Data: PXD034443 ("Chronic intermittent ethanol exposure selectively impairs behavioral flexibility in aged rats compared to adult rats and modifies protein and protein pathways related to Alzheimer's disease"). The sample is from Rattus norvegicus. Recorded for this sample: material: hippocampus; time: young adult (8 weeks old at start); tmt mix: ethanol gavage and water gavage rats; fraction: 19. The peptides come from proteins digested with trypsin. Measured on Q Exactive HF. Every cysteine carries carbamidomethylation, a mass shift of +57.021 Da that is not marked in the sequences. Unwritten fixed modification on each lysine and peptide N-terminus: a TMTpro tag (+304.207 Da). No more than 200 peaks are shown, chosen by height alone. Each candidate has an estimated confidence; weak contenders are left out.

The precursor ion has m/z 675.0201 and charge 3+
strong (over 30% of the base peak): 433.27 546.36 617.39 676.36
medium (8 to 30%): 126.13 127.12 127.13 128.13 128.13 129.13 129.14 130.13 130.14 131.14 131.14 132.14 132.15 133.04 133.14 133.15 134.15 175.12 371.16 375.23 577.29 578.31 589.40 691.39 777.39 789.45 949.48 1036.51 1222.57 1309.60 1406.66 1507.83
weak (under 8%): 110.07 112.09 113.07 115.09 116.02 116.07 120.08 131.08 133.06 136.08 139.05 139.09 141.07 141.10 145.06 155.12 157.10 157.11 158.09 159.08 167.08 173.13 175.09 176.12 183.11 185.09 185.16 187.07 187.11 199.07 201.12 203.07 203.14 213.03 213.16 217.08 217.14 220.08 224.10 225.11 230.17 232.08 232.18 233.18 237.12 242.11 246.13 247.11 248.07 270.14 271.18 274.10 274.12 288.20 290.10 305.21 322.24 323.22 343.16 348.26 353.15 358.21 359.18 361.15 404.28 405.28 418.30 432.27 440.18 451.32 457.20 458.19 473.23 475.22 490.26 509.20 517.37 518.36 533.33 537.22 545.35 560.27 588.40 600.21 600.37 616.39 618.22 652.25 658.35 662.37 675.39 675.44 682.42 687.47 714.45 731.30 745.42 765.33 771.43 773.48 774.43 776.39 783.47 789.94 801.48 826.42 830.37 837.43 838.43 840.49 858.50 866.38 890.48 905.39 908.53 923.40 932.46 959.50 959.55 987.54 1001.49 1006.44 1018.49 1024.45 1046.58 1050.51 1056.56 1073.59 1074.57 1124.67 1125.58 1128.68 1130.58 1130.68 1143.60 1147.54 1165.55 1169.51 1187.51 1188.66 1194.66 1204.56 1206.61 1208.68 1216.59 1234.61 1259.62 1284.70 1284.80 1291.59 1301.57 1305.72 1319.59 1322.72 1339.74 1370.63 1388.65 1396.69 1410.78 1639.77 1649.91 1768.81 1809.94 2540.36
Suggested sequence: QLAPSGESCIVSDSLR (prob. 99%)
Precursor mass error: +0.4 ppm; Share of listed intensity explained: 72%; Backbone bonds with an ion: 14 of 15; Observed mass: 2022.038 Da
Peak labels:
  617.39 b3
  546.36 b2
  433.27 b1
  789.45 y7
  1036.51 y9
  577.29 y5
  1406.66 y13
  949.48 y8
  375.23 y3
  1309.60 y12
  371.16 int PSGE
  175.12 y1
  128.13 tag reporter
  1222.57 y11
  129.14 tag reporter
  127.12 tag reporter
  129.13 tag reporter
  126.13 tag reporter
  131.14 tag reporter
  130.13 tag reporter
  127.13 tag reporter
  128.13 tag reporter
  134.15 tag reporter
  130.14 tag reporter
  133.14 tag reporter
  131.14 tag reporter
  132.15 tag reporter
  132.14 tag reporter
  133.04 imm(C(cam))
  589.40 a3
  133.15 tag reporter
  801.48 b5
  987.54 b7
  224.10 int PSG-H2O
  490.26 y4
  858.50 b6
  185.09 int PS
  518.36 a2
  157.10 int PS-CO
  1388.65 y13-H2O
  1165.55 y10
  242.11 int PSG
  248.07 int SC
  1056.56 b8-H2O
  305.21 cleaved tag
  246.13 int CI-CO
  1291.59 y12-H2O
  405.28 a1
  458.19 int PSGES
  1074.57 b8
  274.10 int SGE
  1234.61 b9
  158.09 y1-NH3
  187.07 int GE
  1147.54 y10-H2O
  1018.49 y9-H2O
  1204.56 y11-H2O
  167.08 int PS-H2O
  840.49 b6-H2O
  288.20 y2
  274.12 int CI
  271.18 y2-NH3
  783.47 b5-H2O
  290.10 int SDS
  185.16 int IV-CO
  560.27 y5-NH3
  714.45 b4
  658.35 y6-H2O
  361.15 int SCI
  771.43 y7-H2O
  618.22 int PSGESC
  358.21 y3-NH3
  173.13 int SL-CO
  932.46 y8-NH3
  199.07 int ES-H2O
  201.12 int SL
  112.09 imm(R-NH3)
  473.23 y4-NH3
  1216.59 b9-H2O
  159.08 int GE-CO
  773.48 a5
  1206.61 a9
  959.55 a7
  157.11 y1-H2O
  220.08 int SC-CO
  217.08 int ES
  213.16 int IV
  183.11 int SL-H2O
  176.12 y1 isotope
  1046.58 a8
  600.37 b3-NH3
  237.12 y4-NH3++
  145.06 int SG
  225.11 int PSG-H2O isotope
  203.07 int SD
  187.11 int VS